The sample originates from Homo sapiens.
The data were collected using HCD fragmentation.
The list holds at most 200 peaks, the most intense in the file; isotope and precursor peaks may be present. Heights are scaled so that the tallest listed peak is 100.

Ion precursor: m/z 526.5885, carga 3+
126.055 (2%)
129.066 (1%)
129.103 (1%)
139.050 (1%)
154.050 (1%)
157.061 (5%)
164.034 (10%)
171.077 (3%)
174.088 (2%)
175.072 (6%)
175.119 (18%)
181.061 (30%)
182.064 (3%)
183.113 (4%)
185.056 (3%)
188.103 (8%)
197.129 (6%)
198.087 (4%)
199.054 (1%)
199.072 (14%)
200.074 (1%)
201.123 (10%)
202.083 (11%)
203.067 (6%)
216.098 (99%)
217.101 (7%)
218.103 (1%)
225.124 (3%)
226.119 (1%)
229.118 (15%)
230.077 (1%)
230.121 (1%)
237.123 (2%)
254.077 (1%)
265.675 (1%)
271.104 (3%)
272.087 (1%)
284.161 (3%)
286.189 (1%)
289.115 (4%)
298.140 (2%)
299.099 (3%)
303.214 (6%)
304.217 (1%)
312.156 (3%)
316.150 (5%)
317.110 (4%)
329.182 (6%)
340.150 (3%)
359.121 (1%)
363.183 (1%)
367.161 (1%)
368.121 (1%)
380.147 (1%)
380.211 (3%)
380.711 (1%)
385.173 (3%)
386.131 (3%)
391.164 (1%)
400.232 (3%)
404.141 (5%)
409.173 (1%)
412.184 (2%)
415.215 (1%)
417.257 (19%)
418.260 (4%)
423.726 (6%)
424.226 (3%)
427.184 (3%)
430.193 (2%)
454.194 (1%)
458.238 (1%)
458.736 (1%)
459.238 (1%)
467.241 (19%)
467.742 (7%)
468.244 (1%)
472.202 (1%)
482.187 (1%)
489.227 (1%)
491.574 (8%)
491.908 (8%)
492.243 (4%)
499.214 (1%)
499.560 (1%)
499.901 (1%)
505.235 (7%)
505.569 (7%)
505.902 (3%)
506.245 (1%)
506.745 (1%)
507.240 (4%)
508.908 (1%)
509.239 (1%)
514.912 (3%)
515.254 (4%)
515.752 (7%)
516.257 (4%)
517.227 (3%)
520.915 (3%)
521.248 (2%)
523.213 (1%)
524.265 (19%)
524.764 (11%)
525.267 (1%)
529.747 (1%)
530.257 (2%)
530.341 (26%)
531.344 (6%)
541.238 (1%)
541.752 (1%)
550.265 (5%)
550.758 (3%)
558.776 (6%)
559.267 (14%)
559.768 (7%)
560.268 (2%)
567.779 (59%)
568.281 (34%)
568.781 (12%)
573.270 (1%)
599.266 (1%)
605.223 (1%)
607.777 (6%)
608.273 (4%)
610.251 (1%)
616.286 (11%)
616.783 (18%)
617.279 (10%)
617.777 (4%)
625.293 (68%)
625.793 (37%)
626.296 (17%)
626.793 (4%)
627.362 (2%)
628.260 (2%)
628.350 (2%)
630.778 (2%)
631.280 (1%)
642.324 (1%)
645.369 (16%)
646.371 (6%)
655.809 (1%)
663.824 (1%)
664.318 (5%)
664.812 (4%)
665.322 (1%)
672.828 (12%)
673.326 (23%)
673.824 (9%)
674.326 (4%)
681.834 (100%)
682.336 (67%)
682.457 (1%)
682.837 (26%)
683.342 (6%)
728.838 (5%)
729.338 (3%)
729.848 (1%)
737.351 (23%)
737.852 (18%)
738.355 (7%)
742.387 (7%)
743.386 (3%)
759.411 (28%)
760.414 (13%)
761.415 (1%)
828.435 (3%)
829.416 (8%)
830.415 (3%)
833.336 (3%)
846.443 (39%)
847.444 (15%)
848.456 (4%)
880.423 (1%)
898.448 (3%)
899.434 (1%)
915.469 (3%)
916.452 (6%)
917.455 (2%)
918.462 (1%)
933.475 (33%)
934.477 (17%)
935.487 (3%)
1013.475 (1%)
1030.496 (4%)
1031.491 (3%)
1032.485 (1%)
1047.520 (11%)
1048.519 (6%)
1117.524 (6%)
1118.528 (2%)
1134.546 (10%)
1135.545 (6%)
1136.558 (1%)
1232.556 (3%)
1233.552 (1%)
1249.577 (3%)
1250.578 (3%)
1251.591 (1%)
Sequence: SQLDSNSSNDINKR
Estimated confidence: 0.99
Calculated monoisotopic mass: 1576.7441 Da
Neutral mass: 1576.744 Da
Stretches of unproven order: S1-Q2
Ion assignments: 157.061 internal-SS-H2O | 174.088 internal-SN-CO | 175.072 internal-SS | 175.119 y1 | 185.056 internal-DS-H2O | 188.103 a2 | 198.087 b2-H2O | 199.072 b2-NH3 | 200.074 b2-NH3 iso1 | 201.123 internal-LD-CO | 202.083 internal-SN | 203.067 internal-DS | 216.098 b2 | 217.101 b2 iso1 | 218.103 b2 iso2 | 229.118 internal-LD | 230.077 internal-ND | 230.121 internal-LD iso1 | 265.675 y4++ | 271.104 internal-SNS-H2O | 286.189 y2-NH3 | 289.115 internal-SNS | 298.140 internal-LDS-H2O | 299.099 internal-DSN-H2O | 303.214 y2 | 304.217 y2 iso1 | 312.156 b3-NH3 | 316.150 internal-LDS | 317.110 internal-DSN | 329.182 b3 | 380.211 y6++ | 380.711 y6++ iso1 | 400.232 y3-NH3 | 404.141 internal-DSNS | 415.215 y7-NH3++ | 417.257 y3 | 418.260 y3 iso1 | 423.726 y7++ | 424.226 y7++ iso1 | 427.184 b4-NH3 | 430.193 internal-LDSN | 458.238 y8-H2O++ | 467.241 y8++ | 467.742 y8++ iso1 | 468.244 y8++ iso2 | 515.254 y9-H2O++ | 515.752 y9-NH3++ | 516.257 y9-NH3++ iso1 | 520.915 parent-NH3+++ | 521.248 parent-NH3+++ iso1 | 524.265 y9++ | 524.764 y9++ iso1 | 525.267 y9++ iso2 | 530.341 y4 | 531.344 y4 iso1 | 558.776 y10-H2O++ | 559.267 y10-NH3++ | 559.768 y10-NH3++ iso1 | 560.268 y10-NH3++ iso2 | 567.779 y10++ | 568.281 y10++ iso1 | 568.781 y10++ iso2 | 616.286 y11-H2O++ | 616.783 y11-NH3++ | 617.279 y11-NH3++ iso1 | 617.777 y11-NH3++ iso2 | 625.293 y11++ | 625.793 y11++ iso1 | 626.296 y11++ iso2 | 626.793 y11++ iso3 | 627.362 y5-H2O | 628.260 b6-NH3 | 645.369 y5 | 646.371 y5 iso1 | 672.828 y12-H2O++ | 673.326 y12-NH3++ | 673.824 y12-NH3++ iso1 | 674.326 y12-NH3++ iso2 | 681.834 y12++ | 682.336 y12++ iso1 | 682.837 y12++ iso2 | 683.342 y12++ iso3 | 737.351 y13-NH3++ | 737.852 y13-NH3++ iso1 | 738.355 y13-NH3++ iso2 | 742.387 y6-NH3 | 743.386 y6-NH3 iso1 | 759.411 y6 | 760.414 y6 iso1 | 761.415 y6 iso2 | 828.435 y7-H2O | 829.416 y7-NH3 | 830.415 y7-NH3 iso1 | 846.443 y7 | 847.444 y7 iso1 | 915.469 y8-H2O | 916.452 y8-NH3 | 917.455 y8-NH3 iso1 | 918.462 y8-NH3 iso2 | 933.475 y8 | 934.477 y8 iso1 | 935.487 y8 iso2 | 1030.496 y9-NH3 | 1031.491 y9-NH3 iso1 | 1032.485 y9-NH3 iso2 | 1047.520 y9 | 1048.519 y9 iso1 | 1117.524 y10-NH3 | 1118.528 y10-NH3 iso1 | 1134.546 y10 | 1135.545 y10 iso1 | 1136.558 y10 iso2 | 1232.556 y11-NH3 | 1233.552 y11-NH3 iso1 | 1249.577 y11 | 1250.578 y11 iso1 | 1251.591 y11 iso2